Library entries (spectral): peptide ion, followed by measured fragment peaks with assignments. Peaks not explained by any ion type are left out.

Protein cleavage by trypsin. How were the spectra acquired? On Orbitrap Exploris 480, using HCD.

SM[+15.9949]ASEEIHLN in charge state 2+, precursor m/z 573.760
110.071	25	Imm-H
133.062	11	y1+
171.076	33	b2-CH4SO+
229.119	40	y2-NH3+
235.075	79	b2+
246.147	9	y2+
306.110	21	b3+
366.181	8	y3-NH3+
383.205	57	y3+
451.198	10	b8++
496.294	13	y4+
530.252	10	y9++
541.760	21	precursor-CH4SO++
625.338	11	y5+
754.373	18	y6+
841.406	49	y7+
894.443	9	y8-H2O+
895.420	15	y8-NH3+
912.444	100	y8+
P(correct): 99%

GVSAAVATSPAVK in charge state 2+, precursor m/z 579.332
129.103	75	a2+
130.087	6	y1-NH3+
131.083	8	internal SA-CO
143.083	5	internal AA
143.118	5	internal AV-CO
147.114	11	y1+
157.098	26	b2+
159.077	20	internal SA
169.098	8	internal PA
171.114	8	internal AV
226.118	22	b3-H2O+
230.115	21	internal SAA
242.151	9	internal AAV
244.132	13	b3+
246.181	4	y2+
258.145	4	internal VSA
297.157	22	b4-H2O+
315.171	4	b4+
329.184	5	internal VSAA
358.211	15	a5+
368.196	16	b5-H2O+
386.207	20	b5+
414.274	40	y4+
467.266	4	b6-H2O+
485.274	5	b6+
501.306	18	y5+
602.355	35	y6+
655.378	7	y7-H2O+
673.392	100	y7+
772.461	65	y8+
843.495	56	y9+
914.538	16	y10+
1001.575	21	y11+
P(correct): 99%

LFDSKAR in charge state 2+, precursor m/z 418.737
120.081	48	Imm-F
175.120	9	y1+
216.136	2	internal SK
231.148	5	y4++
233.166	40	a2+
246.158	3	y2+
261.162	6	b2+
263.106	4	internal FD
288.661	8	y5++
353.192	4	y6-H2O++
362.195	29	y6++
374.254	5	y3+
461.286	32	y4+
558.305	4	y5-H2O+
559.292	6	y5-NH3+
576.313	100	y5+
705.377	2	y6-H2O+
723.383	47	y6+
P(correct): 99%

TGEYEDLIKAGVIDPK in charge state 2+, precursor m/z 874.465
101.108	1	Imm-K
102.056	2	Imm-E
129.103	10	y1-H2O+
136.076	3	Imm-Y
147.113	9	y1+
159.078	5	b2+
226.156	13	y2-H2O+
229.118	1	internal DL
244.167	100	y2+
265.119	1	internal EY-CO
288.120	11	b3+
293.114	4	internal EY
350.137	2	internal GEY
356.232	1	internal KAGV
359.195	4	y3+
408.143	2	internal YED
433.169	1	b4-H2O+
451.181	4	b4+
471.246	1	internal EDLI
472.280	2	y4+
479.176	1	internal GEYE
521.223	1	internal YEDL
562.217	1	b5-H2O+
580.225	2	b5+
628.377	5	y6+
649.379	1	y12++
677.248	5	b6-H2O+
695.259	6	b6+
699.405	11	y7+
730.907	4	y13++
731.415	5	y13++ M+1
790.326	4	b7-H2O+
808.340	12	b7+
823.937	2	y15++
827.502	13	y8+
865.459	2	precursor-H2O++
865.956	3	precursor-NH3++
893.423	2	a8+
903.421	3	b8-H2O+
921.421	8	b8+
940.588	9	y9+
1049.511	2	b9+
1053.669	4	y10+
1120.556	6	b10+
1168.695	6	y11+
1177.589	2	b11+
1276.637	2	b12+
1297.742	4	y12+
1460.788	1	y13+
1486.768	2	b14-H2O+
1487.744	1	b14-NH3+
1504.765	27	b14+
1505.768	32	b14+ M+1
P(correct): 99%

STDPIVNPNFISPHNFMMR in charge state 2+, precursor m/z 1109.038
171.078	3	b2-H2O+
175.121	7	y1+
183.150	25	internal PI-CO
185.093	2	internal SP
211.145	25	internal PI
212.104	5	internal NP
213.087	3	internal DP
286.105	7	b3-H2O+
298.178	4	internal ISP
304.115	12	b3+
306.164	4	y2+
310.213	16	internal PIV
326.176	11	internal DPI
359.175	7	internal PNF
383.157	4	b4-H2O+
401.169	29	b4+
424.258	17	internal PIVN
427.223	3	internal TDPI
437.202	6	y3+
473.221	6	internal NPNF
486.258	18	a5+
496.247	5	b5-H2O+
514.253	27	b5+
559.290	4	internal PNFIS
584.269	8	y4+
595.314	9	b6-H2O+
613.321	30	b6+
698.311	5	y5+
709.360	3	b7-H2O+
710.340	14	b7-NH3+
727.366	20	b7+
737.356	4	y12-NH3++
745.862	17	y12++
746.358	18	y12++ M+1
794.370	4	y13-NH3++
802.875	10	y13++
803.381	14	y13++ M+1
835.376	4	y6+
852.413	6	y14++
852.919	7	y14++ M+1
932.432	40	y7+
948.979	4	y16-NH3++
949.477	8	y16-NH3++ M+1
957.488	14	y16++
957.985	27	y16++ M+1
1019.462	46	y8+
1100.533	5	precursor-NH3++
1101.037	11	precursor-NH3++ M+1
1132.540	21	y9+
1279.625	11	y10+
1393.661	6	y11+
1394.666	7	y11+ M+1
1473.688	8	y12-NH3+
1490.713	99	y12+
1491.715	100	y12+ M+1
1587.728	5	y13-NH3+
1604.763	42	y13+
1605.760	52	y13+ M+1
1703.842	10	y14+
P(correct): 99%

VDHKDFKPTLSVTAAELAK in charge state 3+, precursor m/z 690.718
102.056	8	Imm-E
110.072	35	Imm-H
129.103	78	y1-H2O+
130.087	17	y1-NH3+
147.114	35	y1+
171.114	13	internal PT-CO
181.099	15	internal PT-H2O
187.109	10	a2+
199.108	16	internal PT
215.104	6	b2+
218.151	34	y2+
253.094	10	internal DH
266.163	16	y5++
294.181	10	internal PTL-H2O
312.194	7	internal PTL
331.237	17	y3+
334.153	6	b3-H2O+
352.163	42	b3+
373.176	7	internal TAAE
435.729	16	b7++
460.280	11	y4+
462.252	8	b4-H2O+
480.261	20	b4+
519.293	15	internal KDFK
525.773	13	b9-H2O++
531.316	19	y5+
534.781	15	b9++
582.315	22	b10-H2O++
591.322	39	b10++
595.286	30	b5+
600.848	42	y12++
602.355	36	y6+
619.351	81	y17+++
625.830	10	b11-H2O++
634.840	27	b11++
657.696	16	y18+++
664.897	9	y13++
675.372	11	b12-H2O++
684.381	15	b12++
684.713	53	precursor-H2O+++
703.403	100	y7+
734.893	12	b13++
738.428	9	y14++
742.356	28	b6+
761.407	10	b14-H2O++
770.418	15	b14++
786.945	6	y15-H2O++
795.943	18	y15++
802.475	38	y8+
805.936	19	b15++
850.987	6	y16-H2O++
859.997	28	y16++
860.498	35	y16++ M+1
861.449	12	b16-H2O++
870.455	67	b7+
889.505	100	y9+
953.511	7	b18-H2O++
1002.590	41	y10+
1103.635	23	y11+
1182.670	8	y12-H2O+
1200.692	50	y12+
P(correct): 99%